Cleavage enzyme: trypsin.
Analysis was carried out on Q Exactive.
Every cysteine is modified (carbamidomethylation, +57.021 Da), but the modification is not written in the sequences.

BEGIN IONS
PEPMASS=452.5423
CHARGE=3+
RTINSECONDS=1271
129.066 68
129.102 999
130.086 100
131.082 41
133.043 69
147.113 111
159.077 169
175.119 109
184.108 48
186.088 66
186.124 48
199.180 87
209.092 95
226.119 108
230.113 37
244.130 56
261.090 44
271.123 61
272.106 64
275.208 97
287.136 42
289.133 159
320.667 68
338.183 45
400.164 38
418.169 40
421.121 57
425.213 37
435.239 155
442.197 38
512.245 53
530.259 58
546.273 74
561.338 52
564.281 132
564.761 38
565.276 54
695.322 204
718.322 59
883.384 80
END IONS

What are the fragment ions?
y1-H2O at 129.102; y1-NH3 at 130.086; immonium C(cam) at 133.043; y1 at 147.113; int(GAG) at 186.088; b2-H2O at 226.119; int(TGA) at 230.113; b2 at 244.130; y2 at 275.208; int(TGAG) at 287.136; int(MEC) at 421.121; y3 at 435.239; y7^2+ at 442.197; b6-H2O at 512.245; b6 at 530.259; y4-H2O at 546.273; y4 at 564.281; y5 at 695.322; y7 at 883.384

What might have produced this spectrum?
DKTGAGMMECKK [high]